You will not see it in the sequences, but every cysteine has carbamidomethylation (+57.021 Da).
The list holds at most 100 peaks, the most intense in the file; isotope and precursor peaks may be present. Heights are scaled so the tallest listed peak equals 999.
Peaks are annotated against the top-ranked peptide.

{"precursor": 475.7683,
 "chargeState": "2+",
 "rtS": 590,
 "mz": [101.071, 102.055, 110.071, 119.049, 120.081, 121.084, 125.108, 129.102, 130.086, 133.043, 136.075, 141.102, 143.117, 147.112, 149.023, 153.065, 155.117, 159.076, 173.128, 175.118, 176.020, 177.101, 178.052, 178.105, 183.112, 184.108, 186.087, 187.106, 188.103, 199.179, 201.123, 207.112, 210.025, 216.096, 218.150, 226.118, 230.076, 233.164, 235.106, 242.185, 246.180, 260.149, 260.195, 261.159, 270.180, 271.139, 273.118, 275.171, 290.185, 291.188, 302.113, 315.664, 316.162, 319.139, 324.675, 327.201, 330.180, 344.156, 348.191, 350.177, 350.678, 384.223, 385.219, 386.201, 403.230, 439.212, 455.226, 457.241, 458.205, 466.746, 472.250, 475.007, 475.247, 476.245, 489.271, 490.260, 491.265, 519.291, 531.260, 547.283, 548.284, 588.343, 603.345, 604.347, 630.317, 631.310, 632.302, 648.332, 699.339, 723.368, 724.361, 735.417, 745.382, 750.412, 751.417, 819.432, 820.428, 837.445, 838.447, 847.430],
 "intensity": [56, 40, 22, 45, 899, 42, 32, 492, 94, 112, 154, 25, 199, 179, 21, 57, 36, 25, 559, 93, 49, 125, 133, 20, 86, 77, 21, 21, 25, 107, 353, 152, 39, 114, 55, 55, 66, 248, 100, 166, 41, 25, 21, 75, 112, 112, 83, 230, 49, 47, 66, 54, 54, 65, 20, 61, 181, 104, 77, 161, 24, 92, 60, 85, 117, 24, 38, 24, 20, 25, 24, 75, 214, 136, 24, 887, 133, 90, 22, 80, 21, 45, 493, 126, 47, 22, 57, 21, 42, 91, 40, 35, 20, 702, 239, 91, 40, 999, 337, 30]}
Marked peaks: [(147.11, "y1"), (218.15, "y2"), (275.17, "y3"), (403.23, "y4"), (490.26, "y5"), (603.35, "y6"), (750.41, "y7"), (837.45, "y8"), (201.12, "b2"), (348.19, "b3"), (129.10, "y1-H2O"), (130.09, "y1-NH3"), (385.22, "y4-H2O"), (386.20, "y4-NH3"), (472.25, "y5-H2O"), (819.43, "y8-H2O"), (183.11, "b2-H2O"), (330.18, "b3-H2O"), (173.13, "a2"), (186.09, "int. QG"), (188.10, "int. SQ-CO"), (207.11, "int. SF-CO"), (216.10, "int. SQ"), (233.16, "int. FI-CO"), (235.11, "int. SF"), (261.16, "int. FI"), (273.12, "int. SQG"), (344.16, "int. SQGA"), (476.25, "int. FISQ"), (101.07, "imm(Q)"), (120.08, "imm(F)"), (121.08, "imm(F) isotope"), (491.27, "y5 isotope"), (604.35, "y6 isotope"), (751.42, "y7 isotope"), (820.43, "y8-H2O isotope"), (838.45, "y8 isotope")]
What it could be:
1. ISFISQGAK [99%]
Molecular formula: C43H71N11O13
Error: -1.3 ppm
Matched intensity: 69%
Backbone bonds with an ion: 8 of 8
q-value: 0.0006
Protein match: Dynein heavy chain, cytoplasmic (dhcA, P34036)
Organism: Dictyostelium discoideum

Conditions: Species in the dataset: Dictyostelium discoideum and Salmonella enterica subsp. enterica serovar Typhimurium str. 14028S. The sample: fraction: gel slice 1. The peptides come from proteins digested with trypsin. Precursors were fragmented using HCD; instrument: Q Exactive.